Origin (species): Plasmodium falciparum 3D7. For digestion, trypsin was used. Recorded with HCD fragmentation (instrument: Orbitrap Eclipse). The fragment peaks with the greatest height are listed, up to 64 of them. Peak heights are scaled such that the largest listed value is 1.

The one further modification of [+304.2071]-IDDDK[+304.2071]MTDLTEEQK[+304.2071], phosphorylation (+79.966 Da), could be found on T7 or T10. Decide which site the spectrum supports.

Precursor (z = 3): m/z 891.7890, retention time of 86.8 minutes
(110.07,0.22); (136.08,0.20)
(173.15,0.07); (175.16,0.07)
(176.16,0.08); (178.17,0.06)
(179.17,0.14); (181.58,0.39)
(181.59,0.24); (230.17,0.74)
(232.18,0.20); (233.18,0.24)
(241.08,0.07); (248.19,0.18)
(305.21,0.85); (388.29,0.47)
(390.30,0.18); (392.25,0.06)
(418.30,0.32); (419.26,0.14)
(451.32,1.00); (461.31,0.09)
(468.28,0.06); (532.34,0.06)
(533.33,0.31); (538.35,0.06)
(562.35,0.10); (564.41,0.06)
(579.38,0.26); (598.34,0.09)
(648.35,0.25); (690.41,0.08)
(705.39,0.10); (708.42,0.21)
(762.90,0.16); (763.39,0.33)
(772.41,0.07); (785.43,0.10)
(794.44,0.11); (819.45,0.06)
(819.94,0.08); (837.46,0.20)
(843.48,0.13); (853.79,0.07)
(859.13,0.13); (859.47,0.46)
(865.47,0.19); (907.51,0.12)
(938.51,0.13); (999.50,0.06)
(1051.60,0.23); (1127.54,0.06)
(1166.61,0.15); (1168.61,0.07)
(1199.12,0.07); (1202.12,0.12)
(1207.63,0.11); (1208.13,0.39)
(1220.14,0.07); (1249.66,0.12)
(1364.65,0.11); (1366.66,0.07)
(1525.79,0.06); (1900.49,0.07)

Checked against y5 at 938.51, y6 at 1051.60 and y7 at 1166.61: T7 fits, no fit for T10. The modification resides on T7; written in full, [+304.2071]-IDDDK[+304.2071]MT[+79.9663]DLTEEQK[+304.2071].

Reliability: 0.99
Annotation: 451.32 = y1, 305.21 = whole tag, 763.39 = b4, 418.30 = b1, 533.33 = b2, 579.38 = y2, 648.35 = b3, 1051.60 = y6, 708.42 = y3, 837.46 = y4, 390.30 = a1, 762.90 = b8-H3PO4^2, 1166.61 = y7, 859.13 = precursor-H3PO4^3, 938.51 = y5, 1249.66 = y8-H3PO4, 705.39 = b7-H3PO4^2, 562.35 = y2-NH3, 598.34 = b5^2, 690.41 = y3-H2O, 819.45 = y4-H2O